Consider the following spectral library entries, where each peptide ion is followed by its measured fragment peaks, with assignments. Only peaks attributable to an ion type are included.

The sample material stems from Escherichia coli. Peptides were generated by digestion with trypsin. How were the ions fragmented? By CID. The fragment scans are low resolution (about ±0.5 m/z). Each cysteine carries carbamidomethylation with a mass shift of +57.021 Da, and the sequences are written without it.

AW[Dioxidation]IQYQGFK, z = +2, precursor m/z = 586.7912
(272.1,8) "b2-H2O+"
(290.1,23) "b2+"
(294.2,6) "y2+"
(351.1,9) "y3+"
(403.1,18) "b3+"
(479.1,6) "y4+"
(513.1,5) "b4-H2O+"
(531.3,5) "b4+"
(551.1,15) "y8++"
(577.8,98) "precursor-H2O++"
(642.2,17) "y5+"
(770.3,32) "y6+"
(771.3,11) "y6+ isotope"
(822.3,6) "b6+"
(883.3,100) "y7+"
(884.3,29) "y7+ isotope"
(1026.4,5) "b8+"
Assignment confidence: 90%